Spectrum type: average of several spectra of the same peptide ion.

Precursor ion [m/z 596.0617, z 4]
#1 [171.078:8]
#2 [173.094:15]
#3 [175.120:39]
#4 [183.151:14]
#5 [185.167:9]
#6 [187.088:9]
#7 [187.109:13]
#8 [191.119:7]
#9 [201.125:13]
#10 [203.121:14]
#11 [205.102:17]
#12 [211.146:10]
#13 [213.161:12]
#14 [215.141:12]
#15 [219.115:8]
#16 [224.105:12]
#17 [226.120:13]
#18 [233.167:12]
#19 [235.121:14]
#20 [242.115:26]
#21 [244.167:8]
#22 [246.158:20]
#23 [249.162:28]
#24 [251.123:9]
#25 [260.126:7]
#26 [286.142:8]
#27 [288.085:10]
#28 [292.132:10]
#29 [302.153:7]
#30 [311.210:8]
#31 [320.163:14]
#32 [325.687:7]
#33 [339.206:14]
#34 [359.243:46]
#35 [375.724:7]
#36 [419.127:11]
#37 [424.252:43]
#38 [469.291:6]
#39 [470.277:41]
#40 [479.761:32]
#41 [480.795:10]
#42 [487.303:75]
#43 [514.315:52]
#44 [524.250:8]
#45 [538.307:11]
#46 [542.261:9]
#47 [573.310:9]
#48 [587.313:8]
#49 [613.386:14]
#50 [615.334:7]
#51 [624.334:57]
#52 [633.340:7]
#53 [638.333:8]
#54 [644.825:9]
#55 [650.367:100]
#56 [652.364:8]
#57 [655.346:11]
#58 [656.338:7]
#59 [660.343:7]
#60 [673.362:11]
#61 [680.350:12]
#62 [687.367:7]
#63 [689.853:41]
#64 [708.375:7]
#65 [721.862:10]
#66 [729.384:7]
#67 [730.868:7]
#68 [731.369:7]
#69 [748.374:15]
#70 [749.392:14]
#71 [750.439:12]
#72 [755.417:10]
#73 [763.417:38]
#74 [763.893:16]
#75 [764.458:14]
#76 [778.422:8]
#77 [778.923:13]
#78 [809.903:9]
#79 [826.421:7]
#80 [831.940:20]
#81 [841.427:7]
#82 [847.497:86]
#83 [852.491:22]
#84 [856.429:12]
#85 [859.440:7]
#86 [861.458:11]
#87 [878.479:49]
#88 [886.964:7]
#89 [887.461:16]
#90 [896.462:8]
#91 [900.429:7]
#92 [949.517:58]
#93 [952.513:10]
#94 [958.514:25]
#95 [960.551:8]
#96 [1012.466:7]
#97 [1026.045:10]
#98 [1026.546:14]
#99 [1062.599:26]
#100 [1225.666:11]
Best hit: ASTAFIQHGDKYLADIYQLAR
Confidence: 0.99
Mods: none
Elemental formula: C108H165N29O32
Order not fixed by the main ion series: A1-T3, I6-Q7, G9-K11
Peak identities:
m/z 175.120: y1
m/z 242.115: b3-H2O
m/z 246.158: y2
m/z 260.126: b3
m/z 302.153: internal TAF-H2O
m/z 320.163: internal TAF
m/z 325.687: y5^2+
m/z 359.243: y3
m/z 469.291: y4-H2O
m/z 470.277: y4-NH3
m/z 487.303: y4
m/z 573.310: b6-H2O
m/z 633.340: y5-NH3
m/z 650.367: y5
m/z 763.417: y13^2+
m/z 809.903: b15^2+
m/z 831.940: y14^2+
m/z 856.429: b8
m/z 861.458: y7-NH3
m/z 878.479: y7
m/z 886.964: y15-H2O^2+
m/z 887.461: y15-NH3^2+
m/z 949.517: y8
m/z 952.513: y16^2+
m/z 1026.045: y17^2+
m/z 1026.546: y17^2+ iso1
m/z 1062.599: y9
m/z 1225.666: y10

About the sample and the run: The origin of the sample is Escherichia coli. The spectra were recorded with HCD fragmentation.